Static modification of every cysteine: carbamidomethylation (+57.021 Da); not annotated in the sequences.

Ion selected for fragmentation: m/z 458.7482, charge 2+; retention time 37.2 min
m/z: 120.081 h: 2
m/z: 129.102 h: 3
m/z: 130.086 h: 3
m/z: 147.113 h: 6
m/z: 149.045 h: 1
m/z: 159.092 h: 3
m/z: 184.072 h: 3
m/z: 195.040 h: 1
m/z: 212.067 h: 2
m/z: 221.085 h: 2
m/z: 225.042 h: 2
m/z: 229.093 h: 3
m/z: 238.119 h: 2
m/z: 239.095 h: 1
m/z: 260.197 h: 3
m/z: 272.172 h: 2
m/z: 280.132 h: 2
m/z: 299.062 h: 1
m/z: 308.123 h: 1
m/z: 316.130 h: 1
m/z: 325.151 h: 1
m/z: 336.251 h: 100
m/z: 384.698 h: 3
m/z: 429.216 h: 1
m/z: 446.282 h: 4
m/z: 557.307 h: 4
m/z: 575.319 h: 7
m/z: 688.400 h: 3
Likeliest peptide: NNIEWLK 99%
Modified residues: none
Molecular formula: C42H65N11O12
Calculated mass: 915.4814 Da
Cleavages seen: 5 of 6
From protein: Glutamyl aminopeptidase (ENPEP, Q07075)
Position in protein: 934-940
Organism: Homo sapiens
Interpreted peaks:
m/z: 120.081 h: 2 assignment: ?
m/z: 129.102 h: 3 assignment: y1-H2O
m/z: 130.086 h: 3 assignment: y1-NH3
m/z: 147.113 h: 6 assignment: y1
m/z: 149.045 h: 1 assignment: ?
m/z: 159.092 h: 3 assignment: Imm-W
m/z: 184.072 h: 3 assignment: ?
m/z: 195.040 h: 1 assignment: ?
m/z: 212.067 h: 2 assignment: b2-NH3
m/z: 221.085 h: 2 assignment: ?
m/z: 225.042 h: 2 assignment: ?
m/z: 229.093 h: 3 assignment: b2
m/z: 238.119 h: 2 assignment: ?
m/z: 239.095 h: 1 assignment: ?
m/z: 260.197 h: 3 assignment: y2
m/z: 272.172 h: 2 assignment: ?
m/z: 280.132 h: 2 assignment: ?
m/z: 299.062 h: 1 assignment: ?
m/z: 308.123 h: 1 assignment: ?
m/z: 316.130 h: 1 assignment: ?
m/z: 325.151 h: 1 assignment: b3-NH3
m/z: 336.251 h: 100 assignment: ?
m/z: 384.698 h: 3 assignment: ?
m/z: 429.216 h: 1 assignment: int(IEW)
m/z: 446.282 h: 4 assignment: y3
m/z: 557.307 h: 4 assignment: y4-H2O
m/z: 575.319 h: 7 assignment: y4
m/z: 688.400 h: 3 assignment: y5

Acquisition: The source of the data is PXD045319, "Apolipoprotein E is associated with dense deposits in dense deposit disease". Source species: Homo sapiens. Recorded for this sample: material: laser-microdissected glomeruli (FFPE kidney biopsy). Cleavage enzyme: trypsin.